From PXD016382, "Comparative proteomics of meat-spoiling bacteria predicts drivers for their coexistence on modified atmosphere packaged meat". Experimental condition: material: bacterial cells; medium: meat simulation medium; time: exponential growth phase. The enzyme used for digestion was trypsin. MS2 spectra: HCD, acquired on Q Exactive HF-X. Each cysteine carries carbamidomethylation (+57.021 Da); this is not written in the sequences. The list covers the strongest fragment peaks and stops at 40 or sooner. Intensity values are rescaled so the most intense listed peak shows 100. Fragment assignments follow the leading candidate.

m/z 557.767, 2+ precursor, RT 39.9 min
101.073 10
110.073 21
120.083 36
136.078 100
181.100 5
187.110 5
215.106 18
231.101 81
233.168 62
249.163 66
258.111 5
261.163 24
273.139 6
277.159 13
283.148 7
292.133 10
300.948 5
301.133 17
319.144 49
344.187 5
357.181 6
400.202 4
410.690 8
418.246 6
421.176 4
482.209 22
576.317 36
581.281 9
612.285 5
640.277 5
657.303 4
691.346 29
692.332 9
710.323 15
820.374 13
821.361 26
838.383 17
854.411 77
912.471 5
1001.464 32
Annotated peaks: y2 = 319.144; y3 = 482.209; y4 = 581.281; y5 = 710.323; y6 = 838.383; b2 = 277.159; y2-H2O = 301.133; y6-H2O = 820.374; y6-NH3 = 821.361; y6-H2O++ = 410.690; a2 = 249.163; int QE = 258.111; int YQ = 292.133; int QEV = 357.181; int VYH = 400.202; int YQE = 421.176; Imm-Q = 101.073; Imm-H = 110.073; Imm-Y = 136.078
Proposed peptide: IYQEVYHY 90%
Chemical formula: C54H71N11O15
Monoisotopic mass: 1113.5131 Da
Backbone bonds with an ion: 5 of 7
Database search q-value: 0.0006
Protein: Metal-dependent carboxypeptidase (RAK27_17710, A0AAW9K7C6)
Protein positions: 495-502
Organism: Carnobacterium maltaromaticum
Precursor neutral mass: 1113.519 Da
Residues whose order the peaks leave open: I1-Y2, H7-Y8
Another precursor seems to contribute: IFYDGTVGSR, 2+, precursor 557.79. Ions: b2 = 261.163; y4 = 418.246; y6 = 576.317; y7 = 691.346; y8 = 854.411